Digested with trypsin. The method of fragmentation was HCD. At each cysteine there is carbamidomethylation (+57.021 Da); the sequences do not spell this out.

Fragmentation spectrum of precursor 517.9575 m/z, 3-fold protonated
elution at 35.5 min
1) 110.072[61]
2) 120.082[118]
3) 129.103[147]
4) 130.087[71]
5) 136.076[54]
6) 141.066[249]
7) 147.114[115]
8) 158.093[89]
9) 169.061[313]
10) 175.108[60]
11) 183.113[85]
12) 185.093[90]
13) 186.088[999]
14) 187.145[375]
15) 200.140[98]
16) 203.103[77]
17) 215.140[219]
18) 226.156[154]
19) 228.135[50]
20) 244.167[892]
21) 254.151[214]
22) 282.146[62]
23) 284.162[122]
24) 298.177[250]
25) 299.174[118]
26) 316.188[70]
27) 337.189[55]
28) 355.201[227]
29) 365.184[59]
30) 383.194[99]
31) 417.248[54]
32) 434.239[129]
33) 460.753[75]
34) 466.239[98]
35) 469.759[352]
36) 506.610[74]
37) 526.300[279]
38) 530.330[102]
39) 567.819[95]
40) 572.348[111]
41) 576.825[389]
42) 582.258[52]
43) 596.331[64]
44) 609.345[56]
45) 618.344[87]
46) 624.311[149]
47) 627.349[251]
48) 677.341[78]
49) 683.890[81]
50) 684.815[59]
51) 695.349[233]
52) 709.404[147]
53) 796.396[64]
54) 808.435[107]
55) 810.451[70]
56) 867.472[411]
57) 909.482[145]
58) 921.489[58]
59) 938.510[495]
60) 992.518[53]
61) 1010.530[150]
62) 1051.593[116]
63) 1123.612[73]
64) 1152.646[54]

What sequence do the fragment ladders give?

For precursor m/z 517.9575 and charge 3+: neutral mass 1550.851 Da.

With water plus a proton (19.018) as the starting point, the y ladder from the C-terminus reads:
y1 147.114: +128.096 = K
y2 244.167: +97.053 = P
y ion 572.348: +328.181 = residues not identified by this step
y ion 709.404: +137.056 = H
y ion 810.451: +101.047 = T
y ion 867.472: +57.021 = G
y ion 938.510: +71.038 = A
y ion 1051.593: +113.083 = L/I
y ion 1152.646: +101.053 = T
Step from the last y ion to MH+: 399.21 = residues not identified by this step

b ladder as read from the N-terminus, with a proton (1.007) as the base:
b2 186.088: +185.081 = a gap that may be A + N, or G + Q (this step gives no order)
b3 299.174: +113.086 = L/I

b 299.174 plus y 1152.646 differs from the neutral mass plus two protons by 101.05 = T

Sequence with mass gaps: <185.081>LTTLAGTH<328.181>PK. L stands for leucine or isoleucine, which have the same mass.

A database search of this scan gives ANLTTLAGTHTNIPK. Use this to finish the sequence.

185.081 Da is AN, whose residues add up to 185.080.
328.181 Da is TNI, whose residues add up to 328.175.
The whole peptide comes to 1550.842 Da, against 1550.851 measured.

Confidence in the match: near certain
Assignments: 186.088 = b2, 244.167 = y2, 938.510 = y9, 867.472 = y8, 576.825 = y11++, 187.145 = internal LT-CO, 469.759 = y9++, 169.061 = b2-NH3, 526.300 = y10++, 627.349 = y12++, 298.177 = internal LTT-H2O, 355.201 = y6++, 215.140 = internal LT, 226.156 = y2-H2O, 129.103 = y1-H2O, 709.404 = y6, 434.239 = y8++, 299.174 = b3, 1051.593 = y10, 147.114 = y1, 572.348 = y5, 383.194 = b4-NH3, 200.140 = internal NL-CO, 567.819 = y11-H2O++, 185.093 = internal TT-H2O, 158.093 = a2, 618.344 = y12-H2O++, 683.890 = y13++, 203.103 = internal TT, 460.753 = y9-H2O++, 130.087 = y1-NH3, 316.188 = internal LTT, 810.451 = y7, 282.146 = b3-NH3, 110.072 = Imm-H, 175.108 = internal TT-CO, 921.489 = y9-NH3, 1152.646 = y11, 228.135 = internal NL